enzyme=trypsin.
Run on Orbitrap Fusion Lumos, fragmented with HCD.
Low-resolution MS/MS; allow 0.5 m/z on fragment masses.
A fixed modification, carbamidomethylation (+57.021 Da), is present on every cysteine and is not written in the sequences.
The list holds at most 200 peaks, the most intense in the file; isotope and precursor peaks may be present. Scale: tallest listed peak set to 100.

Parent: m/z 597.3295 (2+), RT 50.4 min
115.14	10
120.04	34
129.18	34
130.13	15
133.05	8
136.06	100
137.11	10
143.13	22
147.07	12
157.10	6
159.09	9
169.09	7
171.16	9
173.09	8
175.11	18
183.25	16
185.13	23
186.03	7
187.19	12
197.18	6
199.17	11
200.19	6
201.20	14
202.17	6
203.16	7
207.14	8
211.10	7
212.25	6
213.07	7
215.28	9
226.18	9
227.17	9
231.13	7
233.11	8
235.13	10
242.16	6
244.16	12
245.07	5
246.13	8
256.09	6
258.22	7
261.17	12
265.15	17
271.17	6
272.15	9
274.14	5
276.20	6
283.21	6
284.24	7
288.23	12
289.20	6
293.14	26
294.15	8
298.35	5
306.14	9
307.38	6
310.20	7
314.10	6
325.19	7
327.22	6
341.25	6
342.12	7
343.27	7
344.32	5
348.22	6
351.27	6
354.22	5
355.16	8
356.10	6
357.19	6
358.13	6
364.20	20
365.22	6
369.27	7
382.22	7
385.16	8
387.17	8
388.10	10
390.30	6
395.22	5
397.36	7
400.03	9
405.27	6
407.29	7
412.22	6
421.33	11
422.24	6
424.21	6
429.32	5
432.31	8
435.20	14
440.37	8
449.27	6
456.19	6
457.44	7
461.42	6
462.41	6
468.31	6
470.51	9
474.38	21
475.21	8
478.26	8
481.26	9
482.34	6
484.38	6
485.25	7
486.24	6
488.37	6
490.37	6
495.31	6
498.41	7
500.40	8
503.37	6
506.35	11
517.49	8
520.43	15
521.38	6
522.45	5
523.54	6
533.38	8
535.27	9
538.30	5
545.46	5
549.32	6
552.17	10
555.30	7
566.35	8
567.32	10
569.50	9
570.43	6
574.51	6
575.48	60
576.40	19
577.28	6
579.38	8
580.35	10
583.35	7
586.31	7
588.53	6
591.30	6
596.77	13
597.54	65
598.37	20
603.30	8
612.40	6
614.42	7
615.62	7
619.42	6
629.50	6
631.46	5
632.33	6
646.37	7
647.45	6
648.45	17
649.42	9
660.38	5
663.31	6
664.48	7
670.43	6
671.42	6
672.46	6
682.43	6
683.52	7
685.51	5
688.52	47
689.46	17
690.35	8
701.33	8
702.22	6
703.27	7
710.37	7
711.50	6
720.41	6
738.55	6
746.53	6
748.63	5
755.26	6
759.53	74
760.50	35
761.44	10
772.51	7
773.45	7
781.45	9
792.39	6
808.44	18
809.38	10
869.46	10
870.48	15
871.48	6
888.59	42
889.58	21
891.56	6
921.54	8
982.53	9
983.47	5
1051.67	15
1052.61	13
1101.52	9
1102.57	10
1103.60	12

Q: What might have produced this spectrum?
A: {"AAYEAITSVLR": "99%"}

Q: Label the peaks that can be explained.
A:
m/z 175.11: y1 +R
m/z 474.38: y4 +SVL
m/z 575.48: y5 +T
m/z 688.52: y6 +I
m/z 759.53: y7 +A
m/z 888.59: y8 +E
m/z 1051.67: y9 +Y
m/z 143.13: b2 +AA
m/z 306.14: b3 +Y
m/z 435.20: b4 +E
m/z 506.35: b5 +A
m/z 619.42: b6 +I
m/z 720.41: b7 +T
m/z 115.14: a2
m/z 407.29: a4
m/z 288.23: y2 or b3-H2O
m/z 136.06: imm(Y)
m/z 475.21: y4 13C
m/z 576.40: y5 13C
m/z 689.46: y6 13C
m/z 760.50: y7 13C
m/z 889.58: y8 13C
m/z 1052.61: y9 13C

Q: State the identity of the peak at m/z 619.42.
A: m/z 619.42 corresponds to b6, i.e. the first 6 residues (AAYEAI), charge 1+.